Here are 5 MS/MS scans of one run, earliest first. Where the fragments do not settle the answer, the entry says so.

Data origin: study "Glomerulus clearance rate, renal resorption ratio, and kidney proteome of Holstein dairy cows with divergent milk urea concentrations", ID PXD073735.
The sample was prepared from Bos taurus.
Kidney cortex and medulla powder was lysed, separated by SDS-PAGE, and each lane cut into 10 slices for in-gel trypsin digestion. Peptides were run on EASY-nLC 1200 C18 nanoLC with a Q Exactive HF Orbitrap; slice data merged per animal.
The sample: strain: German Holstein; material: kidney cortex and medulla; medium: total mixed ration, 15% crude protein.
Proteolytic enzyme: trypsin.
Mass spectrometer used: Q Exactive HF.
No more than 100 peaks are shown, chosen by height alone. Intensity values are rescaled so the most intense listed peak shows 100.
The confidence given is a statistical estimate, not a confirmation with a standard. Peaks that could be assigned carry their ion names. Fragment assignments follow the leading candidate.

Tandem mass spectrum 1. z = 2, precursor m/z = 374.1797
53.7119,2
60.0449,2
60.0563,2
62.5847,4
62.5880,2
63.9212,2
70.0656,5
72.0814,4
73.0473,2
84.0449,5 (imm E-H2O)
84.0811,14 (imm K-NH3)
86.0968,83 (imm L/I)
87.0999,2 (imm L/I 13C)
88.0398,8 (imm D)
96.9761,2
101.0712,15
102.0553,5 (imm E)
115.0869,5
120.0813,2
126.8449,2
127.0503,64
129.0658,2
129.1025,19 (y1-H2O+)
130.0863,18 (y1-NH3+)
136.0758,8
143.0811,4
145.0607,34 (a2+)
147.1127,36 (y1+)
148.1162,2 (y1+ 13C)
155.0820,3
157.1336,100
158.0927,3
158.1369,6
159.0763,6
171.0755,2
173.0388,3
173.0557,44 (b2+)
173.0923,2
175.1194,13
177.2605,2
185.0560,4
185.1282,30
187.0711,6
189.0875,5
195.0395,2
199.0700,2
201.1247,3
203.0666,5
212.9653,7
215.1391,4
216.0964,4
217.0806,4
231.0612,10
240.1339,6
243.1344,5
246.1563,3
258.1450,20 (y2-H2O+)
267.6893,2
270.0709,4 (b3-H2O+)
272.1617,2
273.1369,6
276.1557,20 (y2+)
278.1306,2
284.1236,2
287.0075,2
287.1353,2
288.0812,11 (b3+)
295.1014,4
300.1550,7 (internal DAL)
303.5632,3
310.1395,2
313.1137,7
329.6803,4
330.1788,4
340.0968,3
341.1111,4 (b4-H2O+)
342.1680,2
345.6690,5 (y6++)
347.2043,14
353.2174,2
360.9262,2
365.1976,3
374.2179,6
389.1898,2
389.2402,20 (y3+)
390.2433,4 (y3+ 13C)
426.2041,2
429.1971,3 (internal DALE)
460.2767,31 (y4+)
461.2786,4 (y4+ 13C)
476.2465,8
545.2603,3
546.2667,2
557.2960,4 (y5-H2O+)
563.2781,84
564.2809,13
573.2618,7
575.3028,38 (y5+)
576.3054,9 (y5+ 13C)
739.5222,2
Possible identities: {"GDDALEK": "strong, 95%"}
Matched intensity: 45%
Cleavages seen: 6 of 6
Precursor neutral mass: 746.345 Da
Further peaks fit a co-eluting peptide: ALSETAR, 2+, precursor 374.20. Ions: y1+ 175.12, b2+ 185.13, y2+ 246.16, b3+ 272.16, y3+ 347.20, y4+ 476.25, y5+ 563.28

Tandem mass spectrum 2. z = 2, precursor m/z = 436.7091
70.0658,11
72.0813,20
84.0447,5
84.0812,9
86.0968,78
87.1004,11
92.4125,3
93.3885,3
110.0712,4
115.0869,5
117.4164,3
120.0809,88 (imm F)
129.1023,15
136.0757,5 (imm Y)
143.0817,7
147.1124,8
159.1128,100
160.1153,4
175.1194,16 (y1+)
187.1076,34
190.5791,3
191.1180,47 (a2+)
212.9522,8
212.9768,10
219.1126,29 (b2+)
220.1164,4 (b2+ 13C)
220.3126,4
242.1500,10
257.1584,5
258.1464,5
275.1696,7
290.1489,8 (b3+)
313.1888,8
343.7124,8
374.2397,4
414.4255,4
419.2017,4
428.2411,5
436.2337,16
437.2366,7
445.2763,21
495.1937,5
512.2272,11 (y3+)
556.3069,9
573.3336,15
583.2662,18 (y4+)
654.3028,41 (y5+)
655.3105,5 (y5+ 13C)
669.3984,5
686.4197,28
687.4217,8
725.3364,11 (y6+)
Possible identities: {"FAAAYC[Propionamide]R": "strong, 85%"}
Matched intensity: 35%
Cleavages seen: 5 of 6
Precursor neutral mass: 871.404 Da
Further peaks fit a co-eluting peptide: SVIQAVQK, 2+, precursor 436.76. Ions: y1+ 147.11, b2+ 187.11, y2+ 275.17, y3+ 374.24, y4+ 445.28, y5+ 573.33, y6+ 686.42

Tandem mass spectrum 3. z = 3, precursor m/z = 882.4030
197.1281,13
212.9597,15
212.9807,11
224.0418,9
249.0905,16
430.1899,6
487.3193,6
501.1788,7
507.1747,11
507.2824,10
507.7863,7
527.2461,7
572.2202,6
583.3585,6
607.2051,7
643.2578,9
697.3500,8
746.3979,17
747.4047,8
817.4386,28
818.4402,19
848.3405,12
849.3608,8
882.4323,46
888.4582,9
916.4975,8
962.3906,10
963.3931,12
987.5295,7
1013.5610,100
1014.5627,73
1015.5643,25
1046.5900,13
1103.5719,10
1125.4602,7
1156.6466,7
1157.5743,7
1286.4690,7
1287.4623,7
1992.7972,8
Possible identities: unknown
Precursor neutral mass: 2644.187 Da

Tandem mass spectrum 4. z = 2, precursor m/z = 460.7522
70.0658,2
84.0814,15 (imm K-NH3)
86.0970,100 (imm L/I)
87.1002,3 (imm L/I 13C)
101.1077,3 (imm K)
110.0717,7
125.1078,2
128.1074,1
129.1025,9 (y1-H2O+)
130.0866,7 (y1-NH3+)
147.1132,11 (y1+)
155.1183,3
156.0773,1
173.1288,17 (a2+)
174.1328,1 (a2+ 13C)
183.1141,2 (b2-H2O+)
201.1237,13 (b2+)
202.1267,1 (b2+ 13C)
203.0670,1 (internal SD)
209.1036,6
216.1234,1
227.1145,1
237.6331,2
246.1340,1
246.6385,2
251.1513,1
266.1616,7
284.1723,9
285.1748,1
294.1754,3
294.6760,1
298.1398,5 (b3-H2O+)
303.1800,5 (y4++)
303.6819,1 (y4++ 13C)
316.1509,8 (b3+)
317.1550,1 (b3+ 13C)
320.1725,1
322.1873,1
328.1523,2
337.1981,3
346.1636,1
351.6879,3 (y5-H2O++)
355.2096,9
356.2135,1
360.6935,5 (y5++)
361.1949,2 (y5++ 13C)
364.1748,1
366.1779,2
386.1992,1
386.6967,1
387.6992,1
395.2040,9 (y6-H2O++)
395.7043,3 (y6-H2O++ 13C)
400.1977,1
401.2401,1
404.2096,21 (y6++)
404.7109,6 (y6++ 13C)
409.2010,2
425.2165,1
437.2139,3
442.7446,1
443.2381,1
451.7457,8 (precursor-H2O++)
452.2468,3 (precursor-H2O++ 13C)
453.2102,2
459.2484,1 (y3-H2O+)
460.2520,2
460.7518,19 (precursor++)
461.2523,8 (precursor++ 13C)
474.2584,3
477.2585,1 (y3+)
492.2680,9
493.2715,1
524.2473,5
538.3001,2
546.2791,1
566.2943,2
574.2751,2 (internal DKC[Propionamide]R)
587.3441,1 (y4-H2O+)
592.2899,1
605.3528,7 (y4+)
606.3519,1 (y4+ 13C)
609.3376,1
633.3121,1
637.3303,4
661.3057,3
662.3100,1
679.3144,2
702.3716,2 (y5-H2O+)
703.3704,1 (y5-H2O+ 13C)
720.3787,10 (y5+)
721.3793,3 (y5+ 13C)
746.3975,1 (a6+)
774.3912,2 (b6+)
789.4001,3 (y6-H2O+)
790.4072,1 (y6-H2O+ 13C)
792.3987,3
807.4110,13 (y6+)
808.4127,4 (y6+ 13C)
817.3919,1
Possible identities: {"ISDKC[Propionamide]RK": "weak, 45%"}
Precursor neutral mass: 919.490 Da

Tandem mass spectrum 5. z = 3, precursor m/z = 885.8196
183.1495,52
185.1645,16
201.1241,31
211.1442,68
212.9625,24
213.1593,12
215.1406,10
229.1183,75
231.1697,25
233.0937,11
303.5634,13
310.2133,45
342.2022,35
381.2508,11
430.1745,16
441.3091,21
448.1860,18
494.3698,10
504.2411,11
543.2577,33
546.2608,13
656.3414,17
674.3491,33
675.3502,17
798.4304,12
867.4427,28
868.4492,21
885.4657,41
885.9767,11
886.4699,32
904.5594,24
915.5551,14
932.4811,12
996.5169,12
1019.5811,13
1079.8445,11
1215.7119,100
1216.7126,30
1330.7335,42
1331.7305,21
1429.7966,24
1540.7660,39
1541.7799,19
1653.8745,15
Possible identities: no confident match
Precursor neutral mass: 2654.437 Da
Part of the spectrum fits: VEIVDPVDIYLNLLR, 2+, precursor 886.00. Ions: b2+ 229.12, b3+ 342.20, b8+ 867.44, y7+ 904.56, y10+ 1215.71, y11+ 1330.73, y12+ 1429.80